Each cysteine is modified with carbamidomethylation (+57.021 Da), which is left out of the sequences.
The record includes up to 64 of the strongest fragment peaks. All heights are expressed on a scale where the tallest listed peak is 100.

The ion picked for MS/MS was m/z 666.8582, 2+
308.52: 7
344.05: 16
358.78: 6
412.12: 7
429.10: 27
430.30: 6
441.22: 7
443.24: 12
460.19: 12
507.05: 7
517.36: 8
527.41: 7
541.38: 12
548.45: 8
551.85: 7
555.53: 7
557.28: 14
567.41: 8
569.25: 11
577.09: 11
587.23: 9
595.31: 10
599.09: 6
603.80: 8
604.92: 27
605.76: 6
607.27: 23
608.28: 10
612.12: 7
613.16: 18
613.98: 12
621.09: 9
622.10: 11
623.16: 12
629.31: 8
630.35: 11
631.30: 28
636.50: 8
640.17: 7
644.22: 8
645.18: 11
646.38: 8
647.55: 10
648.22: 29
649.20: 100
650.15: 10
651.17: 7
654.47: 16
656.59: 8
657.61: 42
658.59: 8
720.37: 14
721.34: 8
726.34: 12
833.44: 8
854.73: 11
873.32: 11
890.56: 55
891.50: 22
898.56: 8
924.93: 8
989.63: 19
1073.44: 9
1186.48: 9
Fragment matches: y4+ 460.19, y5+ +M[+15.9949] 607.27, y6+ +I 720.37, y7+ +L 833.44, y8+ +G 890.56, y9+ +V 989.63, y10++ +L 551.85, b3+ +DDL 344.05, b4+ +V 443.24, b6+ +GL 613.16, b7+ +I 726.34, b8+ +M[+15.9949] 873.32, b10+ +EA 1073.44, b11+ +L 1186.48, b6-H2O+ 595.31, p-H2O++ 657.61, y5+ M+1 608.28, y6+ M+1 721.34, y8+ M+1 891.50
Best match: DDLVGLIM[+15.9949]EALK [high, 99%]
Modified residues: oxidation on M8
Molecular formula: C58H101N13O20S
Calculated monoisotopic mass: 1331.7007 Da
Mass error: +0.9 ppm
Protein: Epimerase family protein SDR39U1 homolog, chloroplastic (KP509_12G014400, A0A8T2TIV0)
Protein's organism: Ceratopteris richardii

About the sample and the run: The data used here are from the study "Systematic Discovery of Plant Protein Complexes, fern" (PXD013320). The sample was taken from Ceratopteris richardii. Sample conditions: run type: fraction series; material: frond extract; extract: native extract, size exclusion chromatography. The proteins were cleaved with trypsin. Measurements were performed with Orbitrap Fusion as the instrument. Fragment masses are of low resolution, good to about 0.5 m/z.